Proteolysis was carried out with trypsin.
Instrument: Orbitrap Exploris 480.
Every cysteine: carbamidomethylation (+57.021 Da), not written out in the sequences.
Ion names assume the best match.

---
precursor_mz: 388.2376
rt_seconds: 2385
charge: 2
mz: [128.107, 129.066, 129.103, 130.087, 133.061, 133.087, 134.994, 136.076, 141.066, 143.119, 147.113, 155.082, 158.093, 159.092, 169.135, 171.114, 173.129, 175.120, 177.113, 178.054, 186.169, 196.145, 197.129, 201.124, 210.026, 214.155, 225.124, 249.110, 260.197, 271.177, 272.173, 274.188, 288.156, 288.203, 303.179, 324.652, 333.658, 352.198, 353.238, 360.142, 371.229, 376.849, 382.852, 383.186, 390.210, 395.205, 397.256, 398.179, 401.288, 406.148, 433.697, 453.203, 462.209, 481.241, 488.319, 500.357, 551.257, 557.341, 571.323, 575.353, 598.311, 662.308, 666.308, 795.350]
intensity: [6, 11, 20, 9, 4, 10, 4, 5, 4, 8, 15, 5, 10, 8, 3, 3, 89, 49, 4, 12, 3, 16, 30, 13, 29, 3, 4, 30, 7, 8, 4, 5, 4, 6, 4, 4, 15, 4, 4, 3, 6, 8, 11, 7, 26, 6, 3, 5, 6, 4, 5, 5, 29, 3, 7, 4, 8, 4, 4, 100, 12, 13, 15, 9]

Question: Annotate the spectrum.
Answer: {"y1-NH3": 158.093, "a2": 173.129, "y1": 175.120, "b2": 201.124, "y2-NH3": 271.177, "b3": 288.156, "y2": 288.203, "y3": 401.288, "y4": 488.319, "y5-H2O": 557.341, "y5": 575.353}

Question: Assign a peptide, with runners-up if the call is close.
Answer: TVSSILR - 0.98

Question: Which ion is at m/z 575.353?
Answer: The peak at m/z 575.353 is the ion y5, which here means the last 5 residues (SSILR), charge 1+.

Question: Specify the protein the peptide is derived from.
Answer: Geranylgeranyl diphosphate reductase, chloroplastic (CHLRE_01g050950v5, A8HNE8), residues 470 to 476.

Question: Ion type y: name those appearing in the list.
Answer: y1, y2, y3, y4 and y5.

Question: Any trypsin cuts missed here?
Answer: Count: 0.